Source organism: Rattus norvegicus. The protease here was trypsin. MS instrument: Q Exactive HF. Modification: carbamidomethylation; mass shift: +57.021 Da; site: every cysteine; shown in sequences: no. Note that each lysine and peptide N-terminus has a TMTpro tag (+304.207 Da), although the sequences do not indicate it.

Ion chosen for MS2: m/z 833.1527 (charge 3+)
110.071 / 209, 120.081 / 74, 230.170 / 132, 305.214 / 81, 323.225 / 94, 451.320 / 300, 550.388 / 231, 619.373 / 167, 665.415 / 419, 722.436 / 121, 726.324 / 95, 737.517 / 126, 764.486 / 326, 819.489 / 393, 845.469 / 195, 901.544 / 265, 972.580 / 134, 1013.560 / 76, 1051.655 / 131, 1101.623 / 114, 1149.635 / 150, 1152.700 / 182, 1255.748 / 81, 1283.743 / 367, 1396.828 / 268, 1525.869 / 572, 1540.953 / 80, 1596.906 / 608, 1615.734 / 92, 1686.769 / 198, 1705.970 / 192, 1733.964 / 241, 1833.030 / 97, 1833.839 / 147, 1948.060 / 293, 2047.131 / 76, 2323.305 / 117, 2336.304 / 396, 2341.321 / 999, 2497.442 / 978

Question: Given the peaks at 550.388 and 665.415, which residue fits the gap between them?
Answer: Measured gap 115.027 versus residue mass 115.027: a match to aspartate (D).

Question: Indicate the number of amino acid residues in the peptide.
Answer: It contains 13 residues.

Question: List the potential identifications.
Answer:
#1 KWQTMIEAHVDVK (confidence 99%)

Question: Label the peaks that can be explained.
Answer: 110.071 is immonium H | 305.214 is tag ion | 451.320 is y1 | 550.388 is y2 | 665.415 is y3 | 737.517 is b1 | 764.486 is y4 | 901.544 is y5 | 972.580 is y6 | 1051.655 is b3 | 1101.623 is y7 | 1152.700 is b4 | 1255.748 is a5 | 1283.743 is b5 | 1396.828 is b6 | 1525.869 is b7 | 1596.906 is b8 | 1705.970 is a9 | 1733.964 is b9 | 1833.030 is b10 | 1948.060 is b11 | 2047.131 is b12 | 2497.442 is precursor

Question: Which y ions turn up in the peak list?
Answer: y1, y2, y3, y4, y5, y6 and y7.

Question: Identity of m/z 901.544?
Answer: The ion at m/z 901.544 is y5, corresponding to the last 5 residues (HVDVK), charge 1+.

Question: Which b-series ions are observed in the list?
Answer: b1, b3, b4, b5, b6, b7, b8, b9, b10, b11 and b12.

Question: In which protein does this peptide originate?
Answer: Small ribosomal subunit protein eS1 (Rps3a, P49242), residues 116 to 128 (not unique: other genes encoding it, 3).